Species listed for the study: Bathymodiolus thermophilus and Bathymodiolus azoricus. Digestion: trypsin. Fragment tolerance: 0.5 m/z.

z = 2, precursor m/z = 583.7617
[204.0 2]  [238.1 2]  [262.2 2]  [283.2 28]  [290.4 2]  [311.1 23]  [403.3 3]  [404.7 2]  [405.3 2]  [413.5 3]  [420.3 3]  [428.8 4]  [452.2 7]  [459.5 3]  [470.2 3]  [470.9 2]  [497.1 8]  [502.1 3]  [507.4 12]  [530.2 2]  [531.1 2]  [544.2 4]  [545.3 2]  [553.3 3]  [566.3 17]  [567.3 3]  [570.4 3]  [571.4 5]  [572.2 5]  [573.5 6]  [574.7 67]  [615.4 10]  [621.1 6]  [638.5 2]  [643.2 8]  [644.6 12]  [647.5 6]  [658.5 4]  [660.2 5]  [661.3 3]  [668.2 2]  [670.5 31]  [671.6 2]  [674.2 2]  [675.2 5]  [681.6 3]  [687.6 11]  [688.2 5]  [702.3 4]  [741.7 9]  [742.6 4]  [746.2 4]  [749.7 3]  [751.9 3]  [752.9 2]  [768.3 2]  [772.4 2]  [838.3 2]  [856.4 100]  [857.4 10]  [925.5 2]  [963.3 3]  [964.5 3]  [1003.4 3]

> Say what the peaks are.
y2 +GK (204.0) | y4 +TD (420.3) | y5 +S (507.4) | y6 +Y (670.5) | y7 +W (856.4) | y8 +F (1003.4) | b2 +YF (311.1) | b3 +W (497.1) | b4 +Y (660.2) | b7 +STD (963.3) | y7-18 (838.3) | a2 (283.2) | prec-18(2+) (574.7) | b4 isotope (661.3) | y6 isotope (671.6) | y7 isotope (857.4)

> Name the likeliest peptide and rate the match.
YFWYSTDGK 99%

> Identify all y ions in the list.
y2, y4, y5, y6, y7 and y8.

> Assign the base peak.
At m/z 856.4 the ion is y7, which denotes the last 7 residues (WYSTDGK), charge 1+.

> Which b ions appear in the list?
b2, b3, b4 and b7.

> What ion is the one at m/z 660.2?
The ion b4 gives the peak at m/z 660.2; it corresponds to the first 4 residues (YFWY), charge 1+.